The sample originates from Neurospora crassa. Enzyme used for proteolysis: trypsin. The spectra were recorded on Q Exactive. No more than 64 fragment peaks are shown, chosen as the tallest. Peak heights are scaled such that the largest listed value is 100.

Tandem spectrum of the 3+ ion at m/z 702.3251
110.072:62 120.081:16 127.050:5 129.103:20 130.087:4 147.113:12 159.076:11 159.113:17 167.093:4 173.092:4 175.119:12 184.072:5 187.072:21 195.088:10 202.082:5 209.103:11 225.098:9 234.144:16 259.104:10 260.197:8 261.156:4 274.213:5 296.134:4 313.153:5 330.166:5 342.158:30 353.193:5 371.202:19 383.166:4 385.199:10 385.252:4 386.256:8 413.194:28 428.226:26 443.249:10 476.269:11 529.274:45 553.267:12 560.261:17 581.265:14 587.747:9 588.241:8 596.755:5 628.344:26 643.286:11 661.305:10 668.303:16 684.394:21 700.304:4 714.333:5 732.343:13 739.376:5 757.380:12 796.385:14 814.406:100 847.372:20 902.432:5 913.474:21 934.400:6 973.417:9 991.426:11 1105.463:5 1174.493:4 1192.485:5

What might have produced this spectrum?
FGHAFTADSGNSVGEVTGHSK, high

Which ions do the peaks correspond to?
110.072: Imm-H, 120.081: Imm-F, 129.103: y1-H2O, 130.087: y1-NH3, 147.113: y1, 159.076: internal-TG, 167.093: internal-GH-CO, 173.092: internal-TA, 184.072: internal-NS-H2O, 187.072: internal-AD, 195.088: internal-GH, 202.082: internal-NS, 209.103: internal-HA, 225.098: internal-HS, 234.144: y2, 259.104: internal-SGN, 296.134: internal-TGH, 330.166: internal-EVT, 342.158: b3, 353.193: y3-H2O, 371.202: y3, 383.166: internal-TGHS, 385.199: a4, 413.194: b4, 428.226: y4, 529.274: y5, 560.261: b5, 587.747: b12-H2O 2+, 588.241: b12-NH3 2+, 596.755: b12 2+, 628.344: y6, 643.286: b6-H2O, 661.305: b6, 714.333: b7-H2O, 732.343: b7, 739.376: y7-H2O, 757.380: y7, 796.385: y8-H2O, 814.406: y8, 847.372: b8, 913.474: y9, 934.400: b9, 973.417: b10-H2O, 991.426: b10, 1105.463: b11, 1174.493: b12-H2O, 1192.485: b12

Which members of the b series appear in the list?
b3, b4, b5, b6, b7, b8, b9, b10, b11 and b12.